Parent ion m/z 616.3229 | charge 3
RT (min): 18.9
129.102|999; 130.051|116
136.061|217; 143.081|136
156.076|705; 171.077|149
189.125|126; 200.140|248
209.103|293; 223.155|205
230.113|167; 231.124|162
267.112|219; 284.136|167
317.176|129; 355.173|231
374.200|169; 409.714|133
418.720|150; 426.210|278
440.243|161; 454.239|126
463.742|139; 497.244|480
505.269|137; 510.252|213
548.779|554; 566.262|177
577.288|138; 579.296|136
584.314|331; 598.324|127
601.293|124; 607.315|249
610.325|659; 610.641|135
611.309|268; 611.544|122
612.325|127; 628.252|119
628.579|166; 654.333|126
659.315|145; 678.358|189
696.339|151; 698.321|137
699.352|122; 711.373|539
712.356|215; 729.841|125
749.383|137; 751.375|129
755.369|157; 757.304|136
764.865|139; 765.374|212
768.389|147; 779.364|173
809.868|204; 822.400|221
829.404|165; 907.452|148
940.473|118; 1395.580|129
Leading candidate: HAAKQAAASATQTIAAAQH
ID confidence: secure, 99%
Molecular formula: C77H127N27O26 | Calculated monoisotopic mass: 1845.9446 Da | Intensity explained: 35% | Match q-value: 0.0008 | Source protein: Talin-1 (TLN1, Q9Y490)
Peak annotations: 156.076 is y1, 209.103 is b2, 230.113 is internal AAS, 267.112 is y2-NH3, 284.136 is y2, 355.173 is y3, 409.714 is b9-H2O²⁺, 418.720 is b9²⁺, 426.210 is y4, 454.239 is b10²⁺, 497.244 is y5, 610.325 is y6, 610.641 is prec-NH3³⁺, 678.358 is b7, 711.373 is y7, 822.400 is y8-NH3, 940.473 is y9

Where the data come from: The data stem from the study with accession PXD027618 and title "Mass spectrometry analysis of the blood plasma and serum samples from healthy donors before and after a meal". Sample organism: Homo sapiens. Serum mixed with guanidine hydrochloride; peptides separated from proteins by 10 kDa ultrafiltration; desalted on C18 SPE; nano-LC-MS/MS on Q Exactive HF, label-free. Sample details: material: blood serum; clinical group: healthy; extract: endogenous peptides (below 10 kDa ultrafiltrate, C18 desalted). No protease step here; the peptides were measured undigested. Run on Q Exactive HF.